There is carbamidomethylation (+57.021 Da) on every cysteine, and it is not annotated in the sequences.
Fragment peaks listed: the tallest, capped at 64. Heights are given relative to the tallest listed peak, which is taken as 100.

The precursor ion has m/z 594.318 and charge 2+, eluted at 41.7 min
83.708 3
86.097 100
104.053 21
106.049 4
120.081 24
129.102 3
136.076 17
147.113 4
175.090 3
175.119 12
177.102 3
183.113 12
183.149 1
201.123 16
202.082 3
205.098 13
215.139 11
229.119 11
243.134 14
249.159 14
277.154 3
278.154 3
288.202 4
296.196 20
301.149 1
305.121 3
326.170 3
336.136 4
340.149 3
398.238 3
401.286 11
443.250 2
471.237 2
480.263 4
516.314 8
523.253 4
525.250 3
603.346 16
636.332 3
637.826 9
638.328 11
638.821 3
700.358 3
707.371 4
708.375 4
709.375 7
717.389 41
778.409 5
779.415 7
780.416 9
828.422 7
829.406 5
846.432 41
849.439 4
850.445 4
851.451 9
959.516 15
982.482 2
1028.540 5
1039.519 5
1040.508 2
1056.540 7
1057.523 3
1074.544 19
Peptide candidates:
  LS[Formyl]IENSDLLR (85%)
Calculated mass: 1186.6194 Da
Intensity explained: 56%
Backbone bonds with an ion: 9 of 9
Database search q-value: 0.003
Protein match: Myosin heavy chain, muscle (PSYICH_LOCUS1747, A0A9P0CBR1)
Position in protein: 1277-1286
Taxon: Psylliodes chrysocephalus
Order taken from the database: none
Interpreted peaks:
ion	m/z
immonium L/I	86.10
y1	175.12
a2	201.12
int(NS)	202.08
int(IE-CO)	215.14
b2	229.12
int(IE)	243.13
y2	288.20
y3	401.29
y8++	480.26
y4	516.31
y5	603.35
y6-NH3	700.36
y6	717.39
y7-H2O	828.42
y7-NH3	829.41
y7	846.43
y8	959.52
y9-H2O	1056.54
y9-NH3	1057.52
y9	1074.54

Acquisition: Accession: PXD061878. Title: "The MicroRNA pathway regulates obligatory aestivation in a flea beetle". The sample is from Psylliodes chrysocephalus. Recorded for this sample: material: whole body, adult females (pool of 4). Proteolytic enzyme: trypsin. Fragmentation by HCD; spectra measured on Q Exactive.